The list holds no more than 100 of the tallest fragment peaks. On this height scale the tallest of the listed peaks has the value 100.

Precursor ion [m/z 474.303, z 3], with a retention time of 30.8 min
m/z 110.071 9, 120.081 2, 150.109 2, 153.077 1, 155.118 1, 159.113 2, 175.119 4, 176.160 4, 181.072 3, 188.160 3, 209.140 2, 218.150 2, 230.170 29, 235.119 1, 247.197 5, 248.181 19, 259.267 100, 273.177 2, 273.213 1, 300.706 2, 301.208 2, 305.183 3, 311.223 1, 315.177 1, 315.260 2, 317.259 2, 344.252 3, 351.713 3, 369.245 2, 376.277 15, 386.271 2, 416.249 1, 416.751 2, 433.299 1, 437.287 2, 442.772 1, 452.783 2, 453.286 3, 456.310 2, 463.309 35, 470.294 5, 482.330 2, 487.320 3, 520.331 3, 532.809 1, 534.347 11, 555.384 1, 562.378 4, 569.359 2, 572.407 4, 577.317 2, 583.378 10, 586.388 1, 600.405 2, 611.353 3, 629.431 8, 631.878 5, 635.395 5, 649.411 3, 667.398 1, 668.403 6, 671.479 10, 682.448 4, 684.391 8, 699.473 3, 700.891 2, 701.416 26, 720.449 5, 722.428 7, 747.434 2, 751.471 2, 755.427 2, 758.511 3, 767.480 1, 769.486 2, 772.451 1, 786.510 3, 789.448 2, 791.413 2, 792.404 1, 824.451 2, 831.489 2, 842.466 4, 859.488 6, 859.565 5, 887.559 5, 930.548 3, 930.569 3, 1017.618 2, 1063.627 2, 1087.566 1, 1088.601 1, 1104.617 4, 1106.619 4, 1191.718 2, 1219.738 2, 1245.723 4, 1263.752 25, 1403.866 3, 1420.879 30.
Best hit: (+229.16)-RTLVSTASK(+229.16) (0.99)
Modified residues: a TMT 6/10/11-plex tag on the N-terminus and a TMT 6/10/11-plex tag on K9; Bond coverage: 8 of 8; Source protein: D-alanyl-D-alanine carboxypeptidase DacB (dacB, P35150); Protein positions: 229-237; Precursor neutral mass: 1419.887 Da; Order taken from the database: none
Matched peaks:
y1 +K(+229.16) 376.277
y2 +S 463.309
y3 +A 534.347
y4 +T 635.395
y5 +S 722.428
b1 +(+229.16)-R 386.271
b2 +T 487.320
b3 +L 600.405
b3^2+ 300.706
b4 +V 699.473
b5 +S 786.510
b6 +T 887.559
y8-18 1017.618
b2-17 470.294
b3-17 583.378
b4-17 682.448
b5-17 769.486
a3 572.407
a4 671.479
a5 758.511
tag ion 230.170

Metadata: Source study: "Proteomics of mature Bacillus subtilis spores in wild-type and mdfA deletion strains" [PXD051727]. Sample source (organism): Bacillus subtilis PY79. Conditions of this sample: strain: PY79; material: mature spores; extract: high pH reversed-phase peptide fraction; fraction: 7. enzyme=trypsin. What were the spectra measured on? Orbitrap Fusion.